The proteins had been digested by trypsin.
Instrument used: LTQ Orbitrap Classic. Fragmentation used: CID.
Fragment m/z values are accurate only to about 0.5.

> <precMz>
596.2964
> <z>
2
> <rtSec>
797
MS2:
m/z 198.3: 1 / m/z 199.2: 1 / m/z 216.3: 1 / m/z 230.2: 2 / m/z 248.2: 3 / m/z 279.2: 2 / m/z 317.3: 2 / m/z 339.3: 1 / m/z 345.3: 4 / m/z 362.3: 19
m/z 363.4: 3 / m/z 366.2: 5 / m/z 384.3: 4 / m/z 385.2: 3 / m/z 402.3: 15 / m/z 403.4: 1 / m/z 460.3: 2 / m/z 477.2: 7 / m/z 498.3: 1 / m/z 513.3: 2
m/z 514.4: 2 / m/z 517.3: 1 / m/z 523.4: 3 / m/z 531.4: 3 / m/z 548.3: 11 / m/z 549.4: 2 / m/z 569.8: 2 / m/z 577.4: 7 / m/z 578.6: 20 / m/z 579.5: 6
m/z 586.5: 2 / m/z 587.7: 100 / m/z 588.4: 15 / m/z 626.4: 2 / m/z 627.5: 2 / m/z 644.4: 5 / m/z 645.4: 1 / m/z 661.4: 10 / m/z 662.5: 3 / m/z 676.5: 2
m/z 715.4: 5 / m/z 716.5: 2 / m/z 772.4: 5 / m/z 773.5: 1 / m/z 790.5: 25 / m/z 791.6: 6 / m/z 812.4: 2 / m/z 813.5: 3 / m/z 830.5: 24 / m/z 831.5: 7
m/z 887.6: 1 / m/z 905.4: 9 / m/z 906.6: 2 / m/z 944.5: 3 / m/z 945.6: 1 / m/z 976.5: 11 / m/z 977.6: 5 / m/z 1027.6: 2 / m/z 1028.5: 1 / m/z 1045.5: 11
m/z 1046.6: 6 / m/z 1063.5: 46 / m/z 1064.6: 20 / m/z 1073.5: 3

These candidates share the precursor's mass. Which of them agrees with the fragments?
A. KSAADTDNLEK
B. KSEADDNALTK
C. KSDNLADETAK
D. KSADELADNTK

Selected: D, KSADELADNTK. Looking at matched b and y ions, we get 8 for A, 11 for B, 7 for C and 18 for D.

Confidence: 99%
Identified fragments: {"199.2": "b2-17", "248.2": "y2", "345.3": "y3-17", "362.3": "y3", "363.4": "y3 isotope", "384.3": "b4-18", "402.3": "b4", "403.4": "b4 isotope", "477.2": "y4", "513.3": "b5-18", "548.3": "y5", "549.4": "y5 isotope", "587.7": "precursor-18^2", "626.4": "b6-18", "661.4": "y6", "662.5": "y6 isotope", "715.4": "b7", "716.5": "b7 isotope", "772.4": "y7-18", "790.5": "y7", "791.6": "y7 isotope", "812.4": "b8-18", "813.5": "b8-17", "830.5": "b8", "831.5": "b8 isotope", "905.4": "y8", "906.6": "y8 isotope", "944.5": "b9", "945.6": "b9 isotope", "976.5": "y9", "977.6": "y9 isotope", "1027.6": "b10-18", "1045.5": "b10", "1063.5": "y10", "1064.6": "y10 isotope"}